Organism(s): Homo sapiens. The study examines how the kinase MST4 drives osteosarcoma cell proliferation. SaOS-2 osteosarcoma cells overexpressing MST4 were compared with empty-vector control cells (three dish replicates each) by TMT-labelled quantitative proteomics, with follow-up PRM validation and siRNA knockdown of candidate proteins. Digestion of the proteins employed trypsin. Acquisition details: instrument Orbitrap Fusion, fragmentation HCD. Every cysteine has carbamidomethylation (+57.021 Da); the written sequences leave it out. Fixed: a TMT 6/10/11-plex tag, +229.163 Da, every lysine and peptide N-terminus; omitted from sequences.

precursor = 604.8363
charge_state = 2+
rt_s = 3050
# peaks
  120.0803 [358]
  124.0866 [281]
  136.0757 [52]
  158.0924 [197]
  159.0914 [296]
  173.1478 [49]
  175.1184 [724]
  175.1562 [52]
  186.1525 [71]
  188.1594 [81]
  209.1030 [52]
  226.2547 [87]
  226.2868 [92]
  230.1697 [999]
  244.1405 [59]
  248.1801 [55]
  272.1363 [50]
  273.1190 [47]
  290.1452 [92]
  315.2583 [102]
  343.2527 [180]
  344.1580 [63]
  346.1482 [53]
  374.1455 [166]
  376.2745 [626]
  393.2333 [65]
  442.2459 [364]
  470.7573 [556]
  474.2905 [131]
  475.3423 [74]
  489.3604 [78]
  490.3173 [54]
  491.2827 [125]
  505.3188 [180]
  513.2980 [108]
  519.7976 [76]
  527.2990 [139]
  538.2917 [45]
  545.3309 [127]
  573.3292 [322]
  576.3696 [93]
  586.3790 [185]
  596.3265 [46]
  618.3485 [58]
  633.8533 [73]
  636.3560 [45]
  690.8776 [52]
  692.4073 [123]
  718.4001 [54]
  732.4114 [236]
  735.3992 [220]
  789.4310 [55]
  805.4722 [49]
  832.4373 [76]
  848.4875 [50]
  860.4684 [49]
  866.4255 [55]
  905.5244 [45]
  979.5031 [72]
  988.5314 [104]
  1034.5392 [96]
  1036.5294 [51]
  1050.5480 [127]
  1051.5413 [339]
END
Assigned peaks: y1 +R at 175.1184 | y6 at 718.4001 | y7 +N at 832.4373 | b2 +FN at 491.2827 | b4 +LM at 735.3992 | b5 +L at 848.4875 | b6 +G at 905.5244 | b7 +E at 1034.5392 | y1-NH3 at 158.0924 | y3-NH3 at 344.1580 | a3 at 576.3696 | p-NH3^2+ at 596.3265 | immonium F at 120.0803 | cleaved tag at 230.1697
Peptide matches:
1. FNLMLGER, 98%
Formula: C51[13C]4H90N13[15N]O14S
Calculated monoisotopic mass: 1207.6586 Da
Mass error: -0.5 ppm
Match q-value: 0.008
Protein match: Tubulin--tyrosine ligase (TTL, Q8NG68)
Residues: 37-44
Species: Homo sapiens
Measured neutral mass: 1207.658 Da
Order taken from the database: L3-M4